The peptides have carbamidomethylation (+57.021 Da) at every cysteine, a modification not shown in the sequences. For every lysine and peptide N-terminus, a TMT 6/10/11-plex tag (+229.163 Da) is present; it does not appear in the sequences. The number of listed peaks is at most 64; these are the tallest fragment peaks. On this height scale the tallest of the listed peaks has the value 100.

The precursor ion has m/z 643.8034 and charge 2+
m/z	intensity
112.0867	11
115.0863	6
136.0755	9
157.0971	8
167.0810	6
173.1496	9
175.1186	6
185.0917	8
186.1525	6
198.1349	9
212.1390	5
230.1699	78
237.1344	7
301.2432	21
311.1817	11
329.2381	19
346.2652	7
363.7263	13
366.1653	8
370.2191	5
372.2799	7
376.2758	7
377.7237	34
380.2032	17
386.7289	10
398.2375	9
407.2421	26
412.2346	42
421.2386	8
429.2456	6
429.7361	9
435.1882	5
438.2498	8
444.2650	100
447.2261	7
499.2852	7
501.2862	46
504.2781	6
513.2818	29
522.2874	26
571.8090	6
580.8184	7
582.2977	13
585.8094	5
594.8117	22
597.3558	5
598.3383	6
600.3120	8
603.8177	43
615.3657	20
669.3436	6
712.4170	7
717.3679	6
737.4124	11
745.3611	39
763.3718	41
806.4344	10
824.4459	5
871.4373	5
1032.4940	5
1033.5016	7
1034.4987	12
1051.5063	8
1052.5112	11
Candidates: {"VDGPRS(ph)PSY": "55%", "VDGPRSPS(ph)Y": "40%"}
The fragments leave the site open.
Source protein: Serine/arginine-rich splicing factor 1 (SRSF1, Q07955) | Protein positions: 194-202 | Observed mass: 1285.592 Da
Annotation under the best match:
112.0867	11	imm. R-NH3
115.0863	6	?
136.0755	9	imm. Y
157.0971	8	?
167.0810	6	?
173.1496	9	?
175.1186	6	?
185.0917	8	?
186.1525	6	?
198.1349	9	?
212.1390	5	?
230.1699	78	tag ion
237.1344	7	?
301.2432	21	a1
311.1817	11	int(GPR)
329.2381	19	b1
346.2652	7	?
363.7263	13	?
366.1653	8	y3
370.2191	5	?
372.2799	7	?
376.2758	7	?
377.7237	34	b5++
380.2032	17	?
386.7289	10	?
398.2375	9	?
407.2421	26	?
412.2346	42	b6-H3PO4++
421.2386	8	?
429.2456	6	?
429.7361	9	?
435.1882	5	y4-H3PO4
438.2498	8	?
444.2650	100	b2
447.2261	7	?
499.2852	7	?
501.2862	46	b3
504.2781	6	b8-H3PO4++
513.2818	29	?
522.2874	26	?
571.8090	6	?
580.8184	7	?
582.2977	13	?
585.8094	5	?
594.8117	22	parent-H3PO4++
597.3558	5	?
598.3383	6	b4
600.3120	8	?
603.8177	43	?
615.3657	20	?
669.3436	6	?
712.4170	7	?
717.3679	6	?
737.4124	11	b5-NH3
745.3611	39	y7-H3PO4
763.3718	41	?
806.4344	10	?
824.4459	5	?
871.4373	5	?
1032.4940	5	?
1033.5016	7	?
1034.4987	12	?
1051.5063	8	?
1052.5112	11	?

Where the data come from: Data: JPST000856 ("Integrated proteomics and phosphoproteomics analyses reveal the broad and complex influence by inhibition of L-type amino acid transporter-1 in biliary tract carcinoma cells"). In terms of species, the sample is from Homo sapiens. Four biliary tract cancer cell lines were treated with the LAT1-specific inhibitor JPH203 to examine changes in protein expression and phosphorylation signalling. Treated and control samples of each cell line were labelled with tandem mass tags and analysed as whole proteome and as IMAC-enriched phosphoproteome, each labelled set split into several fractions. The protease here was trypsin. Instrument | Q Exactive.